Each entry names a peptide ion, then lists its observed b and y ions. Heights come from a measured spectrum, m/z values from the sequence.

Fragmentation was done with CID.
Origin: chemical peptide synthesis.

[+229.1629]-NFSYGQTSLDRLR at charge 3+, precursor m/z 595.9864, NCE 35
• 175.119 → 116 (y_1);
• 222.656 → 1000 (y_3^2+);
• 280.169 → 101 (y_4^2+);
• 288.203 → 130 (y_2);
• 344.213 → 145 (b_1);
• 380.227 → 87 (y_6^2+);
• 430.751 → 145 (y_7^2+);
• 444.304 → 188 (y_3);
• 491.282 → 203 (b_2);
• 494.780 → 58 (y_8^2+);
• 523.291 → 116 (y_9^2+);
• 559.331 → 130 (y_4);
• 578.314 → 797 (b_3);
• 604.823 → 43 (y_10^2+);
• 648.339 → 159 (y_11^2+);
• 672.415 → 58 (y_5);
• 721.873 → 435 (y_12^2+);
• 741.377 → 667 (b_4);
• 749.878 → 942 (b_11^2+);
• 759.447 → 130 (y_6);
• 798.398 → 391 (b_5);
• 806.420 → 898 (b_12^2+);
• 860.495 → 72 (y_7);
• 926.457 → 290 (b_6);
• 988.553 → 14 (y_8);
• 1027.505 → 58 (b_7);
• 1114.537 → 43 (b_8);
• 1342.648 → 406 (b_10)

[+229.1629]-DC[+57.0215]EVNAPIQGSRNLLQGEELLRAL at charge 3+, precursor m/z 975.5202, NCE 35
• 345.197 → 220 (b_1);
• 359.240 → 51 (y_3);
• 472.324 → 68 (y_4);
• 505.228 → 102 (b_2);
• 585.408 → 237 (y_5);
• 627.874 → 34 (y_11^2+);
• 634.270 → 407 (b_3);
• 714.451 → 288 (y_6);
• 733.339 → 237 (b_4);
• 762.946 → 51 (y_13^2+);
• 778.888 → 186 (b_12^2+);
• 806.462 → 68 (y_14^2+);
• 834.973 → 136 (y_15^2+);
• 835.910 → 254 (b_13^2+);
• 843.493 → 85 (y_7);
• 847.382 → 576 (b_5);
• 892.452 → 220 (b_14^2+);
• 899.003 → 220 (y_16^2+);
• 900.515 → 356 (y_8);
• 918.419 → 831 (b_6);
• 948.994 → 305 (b_15^2+);
• 955.545 → 153 (y_17^2+);
• 1004.071 → 441 (y_18^2+);
• 1013.023 → 305 (b_16^2+);
• 1015.472 → 68 (b_7);
• 1028.573 → 186 (y_9);
• 1039.589 → 373 (y_19^2+);
• 1041.534 → 153 (b_17^2+);
• 1096.611 → 441 (y_20^2+);
• 1106.055 → 559 (b_18^2+);
• 1128.556 → 169 (b_8);
• 1141.658 → 254 (y_10);
• 1146.145 → 644 (y_21^2+);
• 1170.576 → 813 (b_19^2+);
• 1210.666 → 220 (y_22^2+);
• 1227.118 → 271 (b_20^2+);
• 1254.742 → 153 (y_11);
• 1256.614 → 153 (b_9);
• 1283.660 → 186 (b_21^2+);
• 1290.682 → 1000 (y_23^2+);
• 1313.636 → 34 (b_10);
• 1361.711 → 17 (b_22^2+);
• 1368.785 → 203 (y_12);
• 1400.668 → 34 (b_11);
• 1796.998 → 17 (y_16)

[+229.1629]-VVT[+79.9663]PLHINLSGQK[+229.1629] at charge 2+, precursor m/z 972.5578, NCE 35
• 329.239 → 90 (b_1);
• 376.276 → 100 (y_1);
• 428.307 → 100 (b_2);
• 504.334 → 20 (y_2);
• 561.356 → 50 (y_3);
• 563.333 → 20 (y_8^2+);
• 609.321 → 20 (b_3);
• 648.388 → 80 (y_4);
• 668.401 → 20 (y_10^2+);
• 706.374 → 20 (b_4);
• 720.894 → 10 (b_11^2+);
• 758.908 → 20 (y_11^2+);
• 761.472 → 50 (y_5);
• 784.924 → 150 (b_12^2+);
• 808.442 → 60 (y_12^2+);
• 819.458 → 60 (b_5);
• 875.515 → 160 (y_6);
• 956.517 → 80 (b_6);
• 988.599 → 120 (y_7);
• 1069.601 → 60 (b_7);
• 1125.658 → 180 (y_8);
• 1183.644 → 20 (b_8);
• 1238.742 → 10 (y_9);
• 1296.728 → 20 (b_9);
• 1335.795 → 1000 (y_10);
• 1516.809 → 20 (y_11);
• 1568.840 → 30 (b_12);
• 1615.877 → 20 (y_12)

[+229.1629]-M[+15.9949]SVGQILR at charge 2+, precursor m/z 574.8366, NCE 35
• 175.119 → 340 (y_1);
• 288.203 → 120 (y_2);
• 377.206 → 350 (b_1);
• 386.737 → 20 (y_7^2+);
• 401.287 → 60 (y_3);
• 464.238 → 120 (b_2);
• 529.346 → 1000 (y_4);
• 563.306 → 240 (b_3);
• 586.367 → 280 (y_5);
• 620.328 → 60 (b_4);
• 685.436 → 460 (y_6);
• 748.386 → 380 (b_5);
• 772.468 → 570 (y_7);
• 861.470 → 610 (b_6);
• 974.554 → 560 (b_7)

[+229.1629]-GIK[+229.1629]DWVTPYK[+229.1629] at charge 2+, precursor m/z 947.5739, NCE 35
• 376.276 → 170 (y_1);
• 400.276 → 30 (b_2);
• 529.824 → 20 (b_5^2+);
• 539.339 → 50 (y_2);
• 579.358 → 30 (b_6^2+);
• 629.882 → 30 (b_7^2+);
• 636.392 → 690 (y_3);
• 737.440 → 350 (y_4);
• 747.940 → 60 (y_8^2+);
• 757.534 → 120 (b_3);
• 759.940 → 30 (b_9^2+);
• 804.482 → 60 (y_9^2+);
• 836.508 → 100 (y_5);
• 872.561 → 1000 (b_4);
• 1022.587 → 700 (y_6);
• 1058.640 → 140 (b_5);
• 1137.614 → 80 (y_7);
• 1157.708 → 300 (b_6);
• 1258.756 → 300 (b_7);
• 1494.872 → 30 (y_8);
• 1518.872 → 60 (b_9)

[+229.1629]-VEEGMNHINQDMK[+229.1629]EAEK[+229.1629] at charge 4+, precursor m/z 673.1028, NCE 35
• 376.276 → 40 (y_1);
• 458.281 → 20 (b_2);
• 505.318 → 100 (y_2);
• 513.747 → 230 (b_7^2+);
• 531.832 → 30 (y_5^2+);
• 570.289 → 100 (b_8^2+);
• 576.355 → 40 (y_3);
• 587.324 → 110 (b_3);
• 597.352 → 200 (y_6^2+);
• 600.994 → 60 (y_11^3+);
• 627.311 → 90 (b_9^2+);
• 639.008 → 30 (y_12^3+);
• 644.345 → 40 (b_4);
• 654.865 → 120 (y_7^2+);
• 662.338 → 20 (b_13^3+);
• 682.689 → 10 (y_13^3+);
• 691.340 → 20 (b_10^2+);
• 701.696 → 40 (y_14^3+);
• 705.398 → 70 (y_4);
• 718.895 → 110 (y_8^2+);
• 729.031 → 50 (b_15^3+);
• 744.710 → 20 (y_15^3+);
• 748.854 → 100 (b_11^2+);
• 772.045 → 30 (b_16^3+);
• 775.916 → 1000 (y_9^2+);
• 787.724 → 10 (y_16^3+);
• 814.374 → 10 (b_12^2+);
• 832.458 → 290 (y_10^2+);
• 889.429 → 210 (b_6);
• 900.988 → 30 (y_11^2+);
• 1026.488 → 30 (b_7)

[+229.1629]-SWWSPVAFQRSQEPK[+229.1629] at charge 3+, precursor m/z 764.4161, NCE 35
• 301.689 → 30 (y_3^2+);
• 317.202 → 190 (b_1);
• 376.276 → 140 (y_1);
• 473.328 → 1000 (y_2);
• 487.285 → 50 (y_6^2+);
• 503.282 → 220 (b_2);
• 551.314 → 50 (y_7^2+);
• 602.371 → 70 (y_3);
• 624.849 → 60 (y_8^2+);
• 660.367 → 130 (y_9^2+);
• 689.361 → 260 (b_3);
• 709.901 → 50 (y_10^2+);
• 730.430 → 90 (y_4);
• 737.893 → 140 (b_10^2+);
• 776.393 → 280 (b_4);
• 781.409 → 40 (b_11^2+);
• 801.944 → 610 (y_12^2+);
• 817.462 → 260 (y_5);
• 845.439 → 140 (b_12^2+);
• 873.446 → 20 (b_5);
• 894.983 → 600 (y_13^2+);
• 909.960 → 900 (b_13^2+);
• 958.486 → 60 (b_14^2+);
• 972.514 → 180 (b_6);
• 973.563 → 130 (y_6);
• 988.023 → 520 (y_14^2+);
• 1043.551 → 290 (b_7);
• 1101.621 → 20 (y_7);
• 1190.620 → 70 (b_8);
• 1248.690 → 20 (y_8);
• 1318.678 → 40 (b_9);
• 1319.727 → 60 (y_9);
• 1474.779 → 20 (b_10);
• 1515.848 → 50 (y_11);
• 1602.880 → 20 (y_12);
• 1818.912 → 30 (b_13)

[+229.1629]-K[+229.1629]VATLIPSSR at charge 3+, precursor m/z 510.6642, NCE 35
• 175.119 → 100 (y_1);
• 223.622 → 10 (y_4^2+);
• 262.151 → 10 (y_2);
• 280.164 → 140 (y_5^2+);
• 294.218 → 210 (b_1^2+);
• 343.752 → 300 (b_2^2+);
• 349.183 → 20 (y_3);
• 379.270 → 340 (b_3^2+);
• 429.794 → 520 (b_4^2+);
• 446.236 → 420 (y_4);
• 472.282 → 140 (y_9^2+);
• 486.336 → 1000 (b_5^2+);
• 542.878 → 960 (b_6^2+);
• 559.320 → 140 (y_5);
• 587.428 → 30 (b_1);
• 591.405 → 20 (b_7^2+);
• 634.921 → 100 (b_8^2+);
• 672.404 → 140 (y_6);
• 678.437 → 190 (b_9^2+);
• 686.497 → 960 (b_2);
• 757.534 → 20 (b_3);
• 773.452 → 190 (y_7);
• 844.489 → 130 (y_8);
• 858.581 → 20 (b_4);
• 943.557 → 80 (y_9);
• 971.665 → 40 (b_5);
• 1084.749 → 50 (b_6)